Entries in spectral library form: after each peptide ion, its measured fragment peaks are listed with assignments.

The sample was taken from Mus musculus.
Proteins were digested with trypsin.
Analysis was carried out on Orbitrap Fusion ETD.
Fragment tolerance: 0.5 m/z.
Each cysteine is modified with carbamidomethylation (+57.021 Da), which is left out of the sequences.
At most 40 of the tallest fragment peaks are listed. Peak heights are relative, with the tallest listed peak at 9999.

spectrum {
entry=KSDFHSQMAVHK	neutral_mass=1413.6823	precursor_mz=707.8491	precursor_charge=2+
ProductMz | rel. int. | Annotation
---: | ---: | ---:
276.1 | 3225 | 
277.1 | 2118 | 
390.1 | 1869 | 
391.1 | 2430 | 
431.2 | 1459 | 
432.2 | 2092 | 
461.1 | 2329 | b4-NH3
462.2 | 4253 | 
463.2 | 1639 | 
489.2 | 1793 | 
490.2 | 5917 | 
516.2 | 1875 | 
533.3 | 1535 | 
543.2 | 2051 | 
544.3 | 2961 | 
560.2 | 1750 | 
561.2 | 3816 | 
562.3 | 2026 | 
579.2 | 1406 | 
614.9 | 3894 | 
615.9 | 1335 | 
626.0 | 1699 | 
634.9 | 7040 | b11++ or y11-H2O++
644.0 | 5517 | y11++
650.3 | 1485 | 
659.0 | 1542 | 
662.9 | 1686 | 
663.9 | 2081 | 
672.3 | 4487 | 
673.4 | 1706 | 
677.1 | 2115 | 
678.1 | 2785 | 
687.0 | 1659 | 
689.4 | 5742 | 
690.3 | 7343 | 
691.3 | 2368 | 
699.0 | 9999 | precursor-H2O++
699.7 | 2033 | 
1131.4 | 2903 | b10
1132.5 | 1889 | b10 13C
}
Confidence: 0.95